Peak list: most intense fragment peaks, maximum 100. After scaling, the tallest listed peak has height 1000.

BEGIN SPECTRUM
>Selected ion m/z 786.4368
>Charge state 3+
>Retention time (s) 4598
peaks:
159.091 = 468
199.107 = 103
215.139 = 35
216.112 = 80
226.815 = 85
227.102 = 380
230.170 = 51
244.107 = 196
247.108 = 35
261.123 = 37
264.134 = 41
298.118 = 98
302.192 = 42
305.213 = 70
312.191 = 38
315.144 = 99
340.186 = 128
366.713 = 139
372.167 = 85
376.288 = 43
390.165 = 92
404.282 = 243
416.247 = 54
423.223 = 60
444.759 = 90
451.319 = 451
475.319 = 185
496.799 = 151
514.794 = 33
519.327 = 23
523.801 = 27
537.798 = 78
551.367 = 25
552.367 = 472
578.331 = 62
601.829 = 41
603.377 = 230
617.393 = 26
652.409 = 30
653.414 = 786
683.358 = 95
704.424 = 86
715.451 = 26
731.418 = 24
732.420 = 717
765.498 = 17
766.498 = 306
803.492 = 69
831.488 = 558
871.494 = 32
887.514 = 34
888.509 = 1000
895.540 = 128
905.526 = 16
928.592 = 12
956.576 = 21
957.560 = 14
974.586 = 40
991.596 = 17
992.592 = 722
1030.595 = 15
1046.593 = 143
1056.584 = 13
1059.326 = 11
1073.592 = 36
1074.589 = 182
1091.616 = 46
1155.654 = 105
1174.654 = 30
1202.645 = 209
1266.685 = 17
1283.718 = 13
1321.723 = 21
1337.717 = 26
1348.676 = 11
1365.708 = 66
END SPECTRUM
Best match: [+304.2071]-VAQEVGWQYPEITTK[+304.2071]
ID confidence: confident
Lower-ranked matches: n/a
Modifications: a TMTpro tag on the N-terminus and a TMTpro tag on K15
Theoretical neutral mass: 2356.2924 Da
Share of listed intensity explained: 86%
Bonds covered: 14 of 14
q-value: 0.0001
From protein: 3-isopropylmalate dehydrogenase (leuB, Q6MNJ0)
Species: Bdellovibrio bacteriovorus
Precursor neutral mass: 2356.289 Da
Residues the ladder does not order: none
Explained peaks:
159.091 → immonium W
199.107 → int PE-CO
215.139 → int IT
216.112 → int GW-CO
227.102 → int PE
244.107 → int GW
261.123 → int YP
305.213 → cleaved tag
315.144 → int WQ
340.186 → int PEI
372.167 → int GWQ
376.288 → a1
390.165 → int YPE
404.282 → b1
451.319 → y1
475.319 → b2
496.799 → y6++
552.367 → y2
578.331 → y7++
603.377 → b3
653.414 → y3
704.424 → a4
732.420 → b4
766.498 → y4
803.492 → a5
831.488 → b5
888.509 → b6
895.540 → y5
974.586 → y6-H2O
992.592 → y6
1046.593 → a7
1056.584 → b7-H2O
1074.589 → b7
1155.654 → y7
1174.654 → a8
1202.645 → b8
1266.685 → y8-NH3
1283.718 → y8
1337.717 → a9
1348.676 → b9-NH3
1365.708 → b9

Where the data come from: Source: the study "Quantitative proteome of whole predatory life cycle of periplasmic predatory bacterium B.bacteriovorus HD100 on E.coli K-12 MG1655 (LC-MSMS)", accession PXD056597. The sample originates from Bdellovibrio bacteriovorus HD100. Sample conditions: strain: HD100 and K-12 MG1655; material: cell pellet; genotype: wild type; medium: Ca/HEPES buffer. Proteolytic enzyme: trypsin. Mass spectrometer used: Orbitrap Fusion Lumos.